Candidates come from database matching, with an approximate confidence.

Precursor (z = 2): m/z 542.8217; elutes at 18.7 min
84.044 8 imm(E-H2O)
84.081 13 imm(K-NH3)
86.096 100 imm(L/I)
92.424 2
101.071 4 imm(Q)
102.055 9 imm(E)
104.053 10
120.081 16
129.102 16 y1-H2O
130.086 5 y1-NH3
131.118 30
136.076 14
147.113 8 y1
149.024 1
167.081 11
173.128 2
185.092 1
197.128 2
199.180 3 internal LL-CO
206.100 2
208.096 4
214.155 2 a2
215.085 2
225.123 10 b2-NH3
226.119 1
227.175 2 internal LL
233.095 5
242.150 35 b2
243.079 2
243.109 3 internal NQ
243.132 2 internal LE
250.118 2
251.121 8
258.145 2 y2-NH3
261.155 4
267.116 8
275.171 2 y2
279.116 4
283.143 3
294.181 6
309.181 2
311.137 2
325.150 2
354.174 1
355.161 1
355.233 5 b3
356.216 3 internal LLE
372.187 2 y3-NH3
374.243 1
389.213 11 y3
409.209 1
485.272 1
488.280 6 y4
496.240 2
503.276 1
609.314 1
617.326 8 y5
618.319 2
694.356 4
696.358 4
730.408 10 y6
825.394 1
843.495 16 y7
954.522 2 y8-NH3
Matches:
#1 LQLLEVNQK - secure
Monoisotopic mass: 1083.6288 Da | Share of listed intensity explained: 63% | Bond coverage: 7 of 8 | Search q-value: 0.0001 | Order not fixed by the main ion series: L1-Q2
Probably co-isolated: EMESLSDFK, 2+, precursor 543.24. Ions: 294.181 is y2 | 409.209 is y3 | 496.240 is y4 | 696.358 is y6 | 825.394 is y7

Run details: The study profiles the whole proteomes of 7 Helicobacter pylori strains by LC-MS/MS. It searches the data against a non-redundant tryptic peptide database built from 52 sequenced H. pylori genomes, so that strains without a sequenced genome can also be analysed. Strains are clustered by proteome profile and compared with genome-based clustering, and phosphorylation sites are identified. The sample: organism: Helicobacter pylori. The proteins underwent trypsin digestion.